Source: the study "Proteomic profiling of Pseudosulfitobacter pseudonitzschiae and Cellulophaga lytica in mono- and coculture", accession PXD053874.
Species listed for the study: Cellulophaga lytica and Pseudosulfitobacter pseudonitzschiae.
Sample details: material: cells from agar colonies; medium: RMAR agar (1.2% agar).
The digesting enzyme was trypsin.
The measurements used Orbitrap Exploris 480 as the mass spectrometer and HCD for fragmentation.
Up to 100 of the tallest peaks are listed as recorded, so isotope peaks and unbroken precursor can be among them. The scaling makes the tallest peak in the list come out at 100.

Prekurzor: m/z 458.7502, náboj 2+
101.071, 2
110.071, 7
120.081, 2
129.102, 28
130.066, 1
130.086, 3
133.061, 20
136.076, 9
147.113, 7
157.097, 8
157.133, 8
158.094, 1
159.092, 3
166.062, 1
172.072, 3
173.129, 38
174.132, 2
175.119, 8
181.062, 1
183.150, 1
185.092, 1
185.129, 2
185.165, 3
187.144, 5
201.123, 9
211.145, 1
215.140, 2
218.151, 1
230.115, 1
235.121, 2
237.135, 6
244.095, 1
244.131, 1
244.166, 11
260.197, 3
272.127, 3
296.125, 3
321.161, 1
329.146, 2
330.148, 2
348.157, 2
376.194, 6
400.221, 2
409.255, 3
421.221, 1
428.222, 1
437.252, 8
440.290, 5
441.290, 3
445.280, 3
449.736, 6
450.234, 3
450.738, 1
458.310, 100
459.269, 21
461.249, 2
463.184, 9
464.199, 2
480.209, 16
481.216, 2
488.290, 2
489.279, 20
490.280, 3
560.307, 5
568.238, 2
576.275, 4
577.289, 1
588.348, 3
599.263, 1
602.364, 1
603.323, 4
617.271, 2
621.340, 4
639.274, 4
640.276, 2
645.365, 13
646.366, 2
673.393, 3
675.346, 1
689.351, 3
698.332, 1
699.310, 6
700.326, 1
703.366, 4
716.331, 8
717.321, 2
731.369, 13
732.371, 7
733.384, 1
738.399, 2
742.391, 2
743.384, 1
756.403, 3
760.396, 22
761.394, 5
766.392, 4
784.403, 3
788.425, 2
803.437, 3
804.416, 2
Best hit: GVDGVISNR
Match confidence: high
Alternatives: n/a
Mods: none
Elemental formula: C37H65N13O14
Explained intensity: 23%
Bonds covered: 6 of 8
Taxon: Cellulophaga lytica
Residues the ladder does not order: G1-V2, S7-N8
What each peak is:
m/z 175.119: y(1)+
m/z 376.194: y(3)+
m/z 489.279: y(4)+
m/z 588.348: y(5)+
m/z 645.365: y(6)+
m/z 760.396: y(7)+
m/z 157.097: b(2)+
m/z 272.127: b(3)+
m/z 329.146: b(4)+
m/z 158.094: y(1)-NH3+
m/z 742.391: y(7)-H2O+
m/z 129.102: a(2)+
m/z 244.131: a(3)+
m/z 449.736: precursor-H2O++
m/z 450.234: precursor-H2O++ M+1
m/z 450.738: precursor-H2O++ M+2
m/z 490.280: y(4)+ M+1
m/z 646.366: y(6)+ M+1
m/z 761.394: y(7)+ M+1